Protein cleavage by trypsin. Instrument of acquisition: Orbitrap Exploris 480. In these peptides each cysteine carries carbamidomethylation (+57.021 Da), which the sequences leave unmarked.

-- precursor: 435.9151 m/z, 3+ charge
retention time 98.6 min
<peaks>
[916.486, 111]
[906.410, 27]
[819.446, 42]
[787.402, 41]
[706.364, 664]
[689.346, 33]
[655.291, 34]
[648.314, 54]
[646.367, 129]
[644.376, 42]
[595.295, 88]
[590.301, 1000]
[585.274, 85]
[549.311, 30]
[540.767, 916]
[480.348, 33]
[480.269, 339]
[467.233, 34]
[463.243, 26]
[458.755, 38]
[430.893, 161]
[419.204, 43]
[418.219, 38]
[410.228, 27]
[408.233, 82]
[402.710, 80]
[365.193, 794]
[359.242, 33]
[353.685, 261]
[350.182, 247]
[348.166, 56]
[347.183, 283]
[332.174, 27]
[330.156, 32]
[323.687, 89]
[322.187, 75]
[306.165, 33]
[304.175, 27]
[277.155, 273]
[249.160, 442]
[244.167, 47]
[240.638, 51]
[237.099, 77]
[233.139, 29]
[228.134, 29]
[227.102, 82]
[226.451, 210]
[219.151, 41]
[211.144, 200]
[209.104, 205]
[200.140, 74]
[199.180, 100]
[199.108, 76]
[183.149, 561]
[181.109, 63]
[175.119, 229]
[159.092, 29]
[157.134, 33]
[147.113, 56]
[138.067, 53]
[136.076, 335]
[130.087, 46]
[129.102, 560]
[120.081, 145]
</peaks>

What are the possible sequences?
IYIPLPEPHAR (prob. 99%)

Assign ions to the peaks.
y6 at 706.36; a2 at 249.16; y4 at 480.27; immonium Y at 136.08; b2 at 277.16; y6^2 at 353.69; y1 at 175.12; y4^2 at 240.64; y7 at 819.45; y8^2 at 458.76; y7^2 at 410.23; y4-NH3 at 463.24

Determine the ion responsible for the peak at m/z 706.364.
The ion observed at m/z 706.364 is y6. It represents the last 6 residues (PEPHAR), charge 1+.

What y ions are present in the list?
y1, y4, y6, y7 and y8.